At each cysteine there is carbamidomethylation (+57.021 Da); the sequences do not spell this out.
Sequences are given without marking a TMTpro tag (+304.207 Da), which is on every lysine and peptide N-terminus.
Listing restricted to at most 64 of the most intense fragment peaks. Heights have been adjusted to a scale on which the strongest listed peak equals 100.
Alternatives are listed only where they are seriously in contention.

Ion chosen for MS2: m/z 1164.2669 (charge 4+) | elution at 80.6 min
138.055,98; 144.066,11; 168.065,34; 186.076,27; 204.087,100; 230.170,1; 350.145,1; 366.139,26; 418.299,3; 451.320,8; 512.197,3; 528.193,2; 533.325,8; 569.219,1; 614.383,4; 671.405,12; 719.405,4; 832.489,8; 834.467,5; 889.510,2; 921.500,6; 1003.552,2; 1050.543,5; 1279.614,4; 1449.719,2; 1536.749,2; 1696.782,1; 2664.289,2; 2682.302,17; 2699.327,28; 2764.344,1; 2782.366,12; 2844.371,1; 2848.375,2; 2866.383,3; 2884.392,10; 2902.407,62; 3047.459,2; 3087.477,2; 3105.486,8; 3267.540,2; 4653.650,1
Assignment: LDWLGNCSGLNDESYGYK with an N-glycan of about 1955 Da, composition not settled
ID confidence: probable, 90%
Not ruled out: none
Measured neutral mass: 4653.038 Da
Annotation:
ion	m/z
HexNAc fragment	138.055
HexNAc fragment	144.066
HexNAc-2H2O	168.065
HexNAc-H2O	186.076
HexNAc	204.087
HexHexNAc	366.139
b1	418.299
y1	451.320
Hex2HexNAc	528.193
b2	533.325
y2	614.383
y3	671.405
b3	719.405
b4	832.489
y4	834.467
b5	889.510
y5	921.500
b6	1003.552
y6	1050.543
y8	1279.614
y10	1449.719
y11	1536.749
y12	1696.782
Y0	2699.327
Y1	2902.407
Y2	3105.486
Y3	3267.540

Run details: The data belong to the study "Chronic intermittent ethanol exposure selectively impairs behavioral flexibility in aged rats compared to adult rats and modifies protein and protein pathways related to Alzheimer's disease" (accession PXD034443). Source species: Rattus norvegicus. Sample conditions: material: hippocampus; time: aged (70 weeks old at start); tmt mix: ethanol gavage and water gavage rats; fraction: 4. Proteolysis: trypsin. What were the spectra measured on? Q Exactive HF.